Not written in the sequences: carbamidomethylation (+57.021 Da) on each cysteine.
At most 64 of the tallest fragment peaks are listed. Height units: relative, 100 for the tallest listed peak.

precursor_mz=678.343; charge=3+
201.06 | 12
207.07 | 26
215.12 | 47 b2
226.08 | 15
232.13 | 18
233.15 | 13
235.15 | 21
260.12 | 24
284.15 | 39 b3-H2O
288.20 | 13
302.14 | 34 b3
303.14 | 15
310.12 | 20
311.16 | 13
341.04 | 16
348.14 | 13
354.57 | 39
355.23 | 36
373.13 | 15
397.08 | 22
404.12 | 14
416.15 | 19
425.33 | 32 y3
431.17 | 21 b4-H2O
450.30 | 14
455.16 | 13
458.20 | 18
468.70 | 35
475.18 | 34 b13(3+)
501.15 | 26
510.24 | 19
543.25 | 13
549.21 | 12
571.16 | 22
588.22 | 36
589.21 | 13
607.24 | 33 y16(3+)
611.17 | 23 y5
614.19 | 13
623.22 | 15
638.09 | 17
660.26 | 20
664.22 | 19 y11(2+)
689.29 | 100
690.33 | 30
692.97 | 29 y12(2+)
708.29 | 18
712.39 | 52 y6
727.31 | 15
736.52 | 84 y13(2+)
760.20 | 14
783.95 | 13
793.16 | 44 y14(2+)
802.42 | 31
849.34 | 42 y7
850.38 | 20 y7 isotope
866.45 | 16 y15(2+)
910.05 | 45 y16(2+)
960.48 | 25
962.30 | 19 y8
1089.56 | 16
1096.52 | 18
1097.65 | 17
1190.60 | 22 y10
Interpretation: DVSFISGHDLLHTSVYSR [99%]
Intensity explained: 41%; Cleavages seen: 12 of 17; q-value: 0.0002; Protein: Fructosamine kinase FrlD (frlD, O32153); Position in protein: 111-128; Protein's organism: Bacillus subtilis; Measured neutral mass: 2032.007 Da; Order taken from the database: D1-V2, D9-L10, S14-V15, Y16-R18

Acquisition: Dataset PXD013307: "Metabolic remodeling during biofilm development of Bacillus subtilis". Species sampled: Bacillus subtilis subsp. subtilis NCIB 3610 = ATCC 6051 = DSM 10. Sample conditions: strain: NCIB 3610; material: pellicle biofilm cells; time: 32 h. Proteolysis: trypsin. MS/MS fragmentation: HCD. Fragments were measured at unit resolution, so match them within 0.5 m/z.